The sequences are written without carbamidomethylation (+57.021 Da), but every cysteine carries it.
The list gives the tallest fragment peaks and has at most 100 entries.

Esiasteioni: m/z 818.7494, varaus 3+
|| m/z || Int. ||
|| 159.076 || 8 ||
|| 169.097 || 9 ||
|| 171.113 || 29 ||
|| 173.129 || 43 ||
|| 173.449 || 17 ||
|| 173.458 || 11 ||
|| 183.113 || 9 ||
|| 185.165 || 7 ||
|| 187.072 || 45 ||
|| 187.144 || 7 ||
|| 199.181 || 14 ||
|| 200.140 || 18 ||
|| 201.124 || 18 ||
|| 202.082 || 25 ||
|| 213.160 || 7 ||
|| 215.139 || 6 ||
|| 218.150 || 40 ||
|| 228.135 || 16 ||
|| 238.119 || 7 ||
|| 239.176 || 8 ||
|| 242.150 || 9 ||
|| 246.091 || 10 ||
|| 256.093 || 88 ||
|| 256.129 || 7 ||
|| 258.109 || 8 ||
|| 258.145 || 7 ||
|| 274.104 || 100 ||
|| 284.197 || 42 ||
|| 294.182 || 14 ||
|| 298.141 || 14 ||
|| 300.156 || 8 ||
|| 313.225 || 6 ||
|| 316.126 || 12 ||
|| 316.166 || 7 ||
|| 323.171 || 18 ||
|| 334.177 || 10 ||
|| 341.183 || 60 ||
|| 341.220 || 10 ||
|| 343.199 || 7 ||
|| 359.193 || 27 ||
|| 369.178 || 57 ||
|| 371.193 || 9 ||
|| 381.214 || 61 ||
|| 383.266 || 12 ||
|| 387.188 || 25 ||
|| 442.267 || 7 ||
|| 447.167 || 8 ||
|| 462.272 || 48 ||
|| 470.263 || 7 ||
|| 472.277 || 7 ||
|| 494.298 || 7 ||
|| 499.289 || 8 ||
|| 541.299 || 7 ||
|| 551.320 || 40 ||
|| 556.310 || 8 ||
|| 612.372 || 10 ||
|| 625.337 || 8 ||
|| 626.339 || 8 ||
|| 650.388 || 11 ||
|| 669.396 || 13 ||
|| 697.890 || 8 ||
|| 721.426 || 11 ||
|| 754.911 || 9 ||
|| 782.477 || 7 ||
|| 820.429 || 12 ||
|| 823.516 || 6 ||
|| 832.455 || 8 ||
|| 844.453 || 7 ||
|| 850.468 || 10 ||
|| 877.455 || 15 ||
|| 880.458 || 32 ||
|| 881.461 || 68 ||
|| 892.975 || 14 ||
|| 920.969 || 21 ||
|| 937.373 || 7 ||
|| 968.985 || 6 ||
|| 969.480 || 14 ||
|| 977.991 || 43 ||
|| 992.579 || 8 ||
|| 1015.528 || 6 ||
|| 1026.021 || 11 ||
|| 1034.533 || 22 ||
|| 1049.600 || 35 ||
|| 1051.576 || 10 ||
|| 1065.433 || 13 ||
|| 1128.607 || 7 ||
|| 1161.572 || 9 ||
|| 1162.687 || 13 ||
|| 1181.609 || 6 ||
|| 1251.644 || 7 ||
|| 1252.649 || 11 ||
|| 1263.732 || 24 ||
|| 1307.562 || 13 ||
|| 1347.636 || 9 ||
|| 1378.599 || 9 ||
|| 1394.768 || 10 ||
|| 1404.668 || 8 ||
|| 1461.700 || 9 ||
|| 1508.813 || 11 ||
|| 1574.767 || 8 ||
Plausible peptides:
1. ADSIINSNMNMTLGK[Methyl]EAVGIYAK (confidence 0.90)
PTMs: methylation on K15
Elemental formula: C105H176N28O35S2
Cleavages seen: 20 of 22
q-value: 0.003
Source protein: Outer membrane autotransporter barrel domain protein (HMPREF0397_1639, D5REK4)
Residues: 2771-2793
Observed mass: 2453.226 Da
Assignments:
y2	218.150
y3	381.214
y4	494.298
y5	551.320
y6	650.388
y7	721.426
y8	850.468
y9	992.579
y10	1049.600
y11	1162.687
y12	1263.732
y13	1394.768
y13++	697.890
y14	1508.813
y14++	754.911
y15++	820.429
y16++	877.455
y17++	920.969
y18++	977.991
y19++	1034.533
b2	187.072
b3	274.104
b4	387.188
y2-H2O	200.140
y2-NH3	201.124
y8-H2O	832.455
y18-H2O++	968.985
y18-NH3++	969.480
y19-NH3++	1026.021
b3-H2O	256.093
b4-H2O	369.178
a2	159.076
a4	359.193
LG internal	171.113
TL-CO internal	187.144
NS internal	202.082
TL internal	215.139
IN internal	228.135
NM internal	246.091
EAV internal	300.156
LGK[Methyl] internal	313.225
NSN internal	316.126
GIY internal	334.177
IIN internal	341.220
K[Methyl]EA internal	343.199
LGK[Methyl]E internal	442.267
NSNM internal	447.167

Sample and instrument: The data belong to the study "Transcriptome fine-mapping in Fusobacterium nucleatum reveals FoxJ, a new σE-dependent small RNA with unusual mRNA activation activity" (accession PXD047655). In terms of species, the sample is from Fusobacterium nucleatum subsp. nucleatum ATCC 23726. Conditions of this sample: strain: ATCC 23726; material: cells; genome: NZ_CP028109.1. Enzyme used for proteolysis: trypsin. For these measurements the instrument was Orbitrap Fusion and fragmentation was done by HCD.